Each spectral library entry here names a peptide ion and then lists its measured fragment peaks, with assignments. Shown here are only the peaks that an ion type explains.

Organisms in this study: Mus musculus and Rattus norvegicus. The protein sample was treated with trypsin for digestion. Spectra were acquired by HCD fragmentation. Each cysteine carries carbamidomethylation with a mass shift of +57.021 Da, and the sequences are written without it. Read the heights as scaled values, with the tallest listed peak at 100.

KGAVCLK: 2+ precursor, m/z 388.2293
    101.108;5 "a1"
    129.103;80 "y1-H2O"
    130.088;5 "y1-NH3"
    147.113;8 "y1"
    242.187;3 "y2-H2O"
    257.162;10 "b3"
    379.717;16 "parent-NH3++"
    516.262;9 "b5"
    630.330;2 "y6-NH3"
    647.356;100 "y6"
Estimated confidence: fairly high, 95%

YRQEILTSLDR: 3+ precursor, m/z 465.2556
    102.056;20 "E immonium"
    136.076;13 "Y immonium"
    158.092;7 "y1-NH3"
    171.076;7 "TS-H2O internal"
    173.129;8 "SL-CO internal"
    175.120;57 "y1"
    187.145;6 "LT-CO internal"
    189.088;5 "TS internal"
    201.123;19 "SL internal"
    215.139;9 "LT internal"
    243.135;5 "EI internal"
    273.121;11 "y2-NH3"
    289.140;10 "b4++"
    290.147;12 "y2"
    303.146;8 "b2-NH3"
    320.172;8 "b2"
    386.209;5 "y3-NH3"
    403.234;13 "y3"
    448.233;12 "b3"
    490.264;43 "y4"
    549.281;19 "a4"
    573.298;6 "y5-H2O"
    577.275;100 "b4"
    591.311;84 "y5"
    662.365;16 "a5"
    686.386;13 "y6-H2O"
    690.358;55 "b5"
    704.397;27 "y6"
    775.447;7 "a6"
    803.439;9 "b6"
Estimated confidence: high, 99%

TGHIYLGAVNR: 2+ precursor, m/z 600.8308
    101.072;4 "GA-CO internal"
    110.072;55 "H immonium"
    129.066;3 "GA internal"
    136.076;9 "Y immonium"
    158.093;5 "y1-NH3"
    175.120;19 "y1"
    195.088;5 "GH internal"
    223.156;18 "HI-CO internal"
    251.151;14 "HI internal"
    268.141;5 "a3"
    272.135;3 "y2-NH3"
    278.125;9 "b3-H2O"
    296.137;84 "b3"
    308.173;3 "GHI internal"
    381.227;12 "a4"
    409.222;16 "b4"
    459.268;3 "y4"
    499.260;3 "y5-NH3"
    516.291;29 "y5"
    521.795;10 "y9++"
    544.291;4 "a5"
    572.286;9 "b5"
    612.351;3 "y6-NH3"
    629.376;26 "y6"
    685.364;3 "b6"
    775.411;4 "y7-NH3"
    792.439;100 "y7"
    795.410;3 "b8-H2O"
    905.522;51 "y8"
Estimated confidence: high, 99%

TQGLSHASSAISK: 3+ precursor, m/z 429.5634
    101.072;11 "Q immonium"
    110.072;84 "H immonium"
    129.103;84 "y1-H2O"
    130.087;39 "y1-NH3"
    143.119;29 "GL-CO internal"
    147.113;47 "y1"
    171.114;15 "GL internal"
    197.104;11 "SH-CO internal"
    201.124;11 "y4-NH3++"
    212.104;13 "b2-H2O"
    216.135;32 "y2-H2O"
    225.099;21 "SH internal"
    230.114;39 "b2"
    234.146;100 "y2"
    347.231;14 "y3"
    400.718;52 "y8++"
    444.234;43 "y9++"
    505.305;12 "y5"
    529.287;52 "y11++"
    584.805;41 "y12-NH3++"
    592.333;42 "y6"
    645.354;29 "y7-H2O"
    663.370;62 "y7"
    800.435;12 "y8"
    887.458;15 "y9"
Estimated confidence: high, 99%